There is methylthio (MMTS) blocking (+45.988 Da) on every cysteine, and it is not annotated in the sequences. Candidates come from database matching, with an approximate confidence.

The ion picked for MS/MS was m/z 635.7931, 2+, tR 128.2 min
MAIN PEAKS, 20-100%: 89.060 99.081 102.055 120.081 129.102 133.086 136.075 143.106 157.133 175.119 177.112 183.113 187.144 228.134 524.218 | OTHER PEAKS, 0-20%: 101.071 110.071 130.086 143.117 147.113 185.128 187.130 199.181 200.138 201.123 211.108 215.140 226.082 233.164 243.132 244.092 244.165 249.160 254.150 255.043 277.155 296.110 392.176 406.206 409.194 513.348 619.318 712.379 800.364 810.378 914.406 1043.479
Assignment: LNENYLDICK (confidence 0.99)
Modified residues: only the fixed ones
Formula: C54H87N13O18S2
Calculated mass: 1269.5733 Da
Mass error: -1.3 ppm
Intensity explained: 29%
Bond coverage: 7 of 9
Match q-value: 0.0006
Source protein: Iron transport multicopper oxidase FET5 (FET5, P43561)
Position in protein: 524-533
Neutral mass: 1269.572 Da
Stretches of unproven order: L1-N2, Y5-L6
Identified fragments: {"E immonium": 102.055, "y1-H2O": 129.102, "y1-NH3": 130.086, "Y immonium": 136.075, "y1": 147.113, "a2": 200.138, "b2-NH3": 211.108, "b2": 228.134, "y2": 296.110, "y6-NH3^2": 392.176, "y3": 409.194, "y4": 524.218, "y6": 800.364, "y7": 914.406}

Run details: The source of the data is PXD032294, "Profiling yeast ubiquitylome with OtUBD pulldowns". The sample originates from Saccharomyces cerevisiae. Recorded for this sample: material: whole cell lysate, affinity pulldown eluate; medium: YPD; time: mid-exponential phase. enzyme=trypsin. Data were collected on Q Exactive.